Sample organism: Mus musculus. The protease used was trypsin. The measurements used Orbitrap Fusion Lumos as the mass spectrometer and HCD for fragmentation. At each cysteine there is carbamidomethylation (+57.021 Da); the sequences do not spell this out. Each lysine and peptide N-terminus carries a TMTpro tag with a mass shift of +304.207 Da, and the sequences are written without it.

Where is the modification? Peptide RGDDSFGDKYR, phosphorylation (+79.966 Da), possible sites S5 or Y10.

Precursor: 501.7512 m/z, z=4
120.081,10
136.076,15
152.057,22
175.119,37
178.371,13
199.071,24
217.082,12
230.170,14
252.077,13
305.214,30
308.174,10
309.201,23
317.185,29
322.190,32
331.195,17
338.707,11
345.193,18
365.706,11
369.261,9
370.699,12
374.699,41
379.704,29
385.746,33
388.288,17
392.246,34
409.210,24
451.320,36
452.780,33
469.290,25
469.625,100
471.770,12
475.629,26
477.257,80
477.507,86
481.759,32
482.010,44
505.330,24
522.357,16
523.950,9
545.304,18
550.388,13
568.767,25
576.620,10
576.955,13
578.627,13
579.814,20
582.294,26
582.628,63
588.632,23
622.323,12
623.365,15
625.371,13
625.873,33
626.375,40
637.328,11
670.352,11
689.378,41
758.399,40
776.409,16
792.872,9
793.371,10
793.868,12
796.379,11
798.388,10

RGDDS[Phospho]FGDKYR, modified at S5. The evidence from y3^2+ at 385.746, y5^2+ at 471.770 and y6^2+ at 545.304 fits S5 and not Y10.

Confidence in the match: 0.99
Identified fragments: 175.119 [y1], 385.746 [y3^2+], 471.770 [y5^2+], 545.304 [y6^2+], 317.185 [b3^2+], 374.699 [b4^2+], 579.814 [y7-98^2+], 637.328 [y8-98^2+], 409.210 [b5-98^2+], 568.767 [b8-98^2+], 477.257 [precursor-98^4+], 120.081 [F immonium], 136.076 [Y immonium], 305.214 [cleaved tag], 477.507 [precursor-98^4+ 13C]